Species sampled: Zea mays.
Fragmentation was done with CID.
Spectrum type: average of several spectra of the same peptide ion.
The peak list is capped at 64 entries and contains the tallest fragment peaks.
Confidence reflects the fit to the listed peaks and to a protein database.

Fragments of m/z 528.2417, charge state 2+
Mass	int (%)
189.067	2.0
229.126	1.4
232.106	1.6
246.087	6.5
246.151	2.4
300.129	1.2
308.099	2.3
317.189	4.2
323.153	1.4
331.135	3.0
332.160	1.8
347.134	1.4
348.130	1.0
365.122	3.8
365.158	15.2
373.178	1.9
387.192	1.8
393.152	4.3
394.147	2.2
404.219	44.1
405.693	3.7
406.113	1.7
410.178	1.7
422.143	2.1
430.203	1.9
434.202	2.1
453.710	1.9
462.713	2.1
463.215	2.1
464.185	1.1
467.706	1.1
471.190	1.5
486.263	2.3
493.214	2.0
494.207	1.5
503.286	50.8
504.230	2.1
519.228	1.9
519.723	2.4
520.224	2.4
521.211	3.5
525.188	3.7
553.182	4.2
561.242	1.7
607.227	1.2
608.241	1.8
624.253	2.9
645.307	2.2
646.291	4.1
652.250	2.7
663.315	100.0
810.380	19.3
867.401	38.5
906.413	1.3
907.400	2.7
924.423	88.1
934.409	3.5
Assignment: MGGFC(+57.02)VSAAR
Assignment confidence: firm, 99%
Modified residues: carbamidomethylation on C5
Ions assigned: y2 246.151, y3 317.189, y4 404.219, y5 503.286, y6 663.315, y6 2+ 332.160, y7 810.380, y7 2+ 405.693, y8 867.401, y8 2+ 434.202, y9 924.423, y9 2+ 462.713, b2 189.067, b3 246.087, b4 393.152, b5 553.182, b6 652.250, y2-NH3 229.126, y4-NH3 387.192, y5-NH3 486.263, y6-H2O 645.307, y6-NH3 646.291, y6-H2O 2+ 323.153, y9-H2O 906.413, y9-NH3 907.400, y9-H2O 2+ 453.710, a4 365.158, a5 525.188, a6 624.253, precursor-H2O 2+ 519.228, precursor-NH3 2+ 519.723, int FC(+57.02) 308.099, int C(+57.02)VS 347.134, int GFC(+57.02) 365.122, int GGFC(+57.02) 422.143, int GFC(+57.02)V 464.185, y9 2+ isotope 463.215, precursor-NH3 2+ isotope 520.224